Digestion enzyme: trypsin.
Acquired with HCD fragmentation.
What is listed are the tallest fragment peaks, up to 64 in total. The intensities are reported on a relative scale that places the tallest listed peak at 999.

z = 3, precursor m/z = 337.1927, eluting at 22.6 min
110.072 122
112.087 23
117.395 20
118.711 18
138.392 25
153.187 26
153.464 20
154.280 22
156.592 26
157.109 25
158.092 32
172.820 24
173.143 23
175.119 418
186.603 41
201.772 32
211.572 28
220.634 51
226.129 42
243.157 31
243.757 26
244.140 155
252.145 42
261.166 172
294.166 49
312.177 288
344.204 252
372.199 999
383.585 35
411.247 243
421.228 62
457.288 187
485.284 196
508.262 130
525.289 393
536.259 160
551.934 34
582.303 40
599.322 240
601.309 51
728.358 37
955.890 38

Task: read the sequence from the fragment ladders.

The neutral mass of the precursor (m/z 337.1927, 3+) is 1008.556 Da.

For the y series, read from the C-terminus and start from water plus a proton (19.018):
y1 175.119: +156.101 = R
y2 312.177: +137.058 = H
y3 411.247: +99.070 = V
y4 525.289: +114.042 = N
Gap between the last y ion and the whole peptide (MH+): 484.27 = an open gap

b series read N-terminus first; origin at a proton (1.007):
b2 244.140: +243.133 = a gap consistent with D + K, or R + S
b3 372.199: +128.059 = Q
b4 485.284: +113.085 = L/I
b5 599.322: +114.038 = N
Final b -> MH+ less water: 392.23 = an open gap

These singly charged ions give only part of the sequence: (243.133 Da)QLNVHR. L = Leu or Ile.

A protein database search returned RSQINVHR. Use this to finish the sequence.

243.133: RS, 243.133 by calculation
Total: 1008.558 Da calculated, 1008.556 Da from the precursor.

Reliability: 99%
Peak annotations: {"110.072": "immonium H", "112.087": "immonium R-17", "156.592": "y2(2+)", "157.109": "y1-18", "158.092": "y1-17", "175.119": "y1", "186.603": "b3(2+)", "226.129": "b2-18", "244.140": "b2", "294.166": "y2-18", "312.177": "y2", "344.204": "a3", "372.199": "b3", "411.247": "y3", "457.288": "a4", "485.284": "b4", "508.262": "y4-17", "525.289": "y4", "582.303": "b5-17", "599.322": "b5"}